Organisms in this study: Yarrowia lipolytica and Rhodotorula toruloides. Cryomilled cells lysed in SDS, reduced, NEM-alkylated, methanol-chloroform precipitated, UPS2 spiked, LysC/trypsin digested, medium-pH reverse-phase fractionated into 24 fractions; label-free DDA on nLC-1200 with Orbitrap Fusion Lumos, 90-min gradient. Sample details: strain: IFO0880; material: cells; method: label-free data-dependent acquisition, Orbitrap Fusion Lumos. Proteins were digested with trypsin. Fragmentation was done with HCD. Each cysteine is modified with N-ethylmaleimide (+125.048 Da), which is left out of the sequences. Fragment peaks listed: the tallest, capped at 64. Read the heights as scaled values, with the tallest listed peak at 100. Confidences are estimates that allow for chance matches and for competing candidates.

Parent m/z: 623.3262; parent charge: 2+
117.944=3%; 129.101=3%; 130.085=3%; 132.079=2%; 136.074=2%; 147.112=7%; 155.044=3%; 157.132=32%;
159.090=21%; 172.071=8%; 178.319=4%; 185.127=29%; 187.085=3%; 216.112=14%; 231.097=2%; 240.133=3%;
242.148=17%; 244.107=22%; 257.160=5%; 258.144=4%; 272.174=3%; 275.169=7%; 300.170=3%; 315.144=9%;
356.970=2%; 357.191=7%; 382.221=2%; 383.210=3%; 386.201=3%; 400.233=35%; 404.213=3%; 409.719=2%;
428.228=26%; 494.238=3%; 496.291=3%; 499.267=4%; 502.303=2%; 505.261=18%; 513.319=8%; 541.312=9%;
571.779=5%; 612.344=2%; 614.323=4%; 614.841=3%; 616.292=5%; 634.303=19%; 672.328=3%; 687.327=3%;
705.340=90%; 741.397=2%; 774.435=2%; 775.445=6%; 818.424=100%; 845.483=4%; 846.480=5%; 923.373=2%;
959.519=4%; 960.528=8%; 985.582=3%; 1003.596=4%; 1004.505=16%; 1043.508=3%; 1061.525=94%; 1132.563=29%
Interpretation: LAGWLAETEQK (99%)
PTMs: none
Formula: C56H88N14O18
Theoretical neutral mass: 1244.6401 Da
Mass error: -1.8 ppm
Backbone bonds with an ion: 10 of 10
What each peak is:
147.112 → y1+
275.169 → y2+
404.213 → y3+
505.261 → y4+
634.303 → y5+
705.340 → y6+
818.424 → y7+
409.719 → y7++
1004.505 → y8+
1061.525 → y9+
1132.563 → y10+
185.127 → b2+
242.148 → b3+
428.228 → b4+
541.312 → b5+
612.344 → b6+
741.397 → b7+
129.101 → y1-H2O+
130.085 → y1-NH3+
257.160 → y2-H2O+
258.144 → y2-NH3+
386.201 → y3-H2O+
616.292 → y5-H2O+
687.327 → y6-H2O+
494.238 → y8-NH3++
1043.508 → y9-H2O+
157.132 → a2+
400.233 → a4+
513.319 → a5+
614.323 → p-H2O++
216.112 → GW-CO internal
231.097 → ET internal
244.107 → GW internal
272.174 → WL-CO internal
300.170 → WL internal
315.144 → AGW internal
357.191 → GWL internal
159.090 → imm W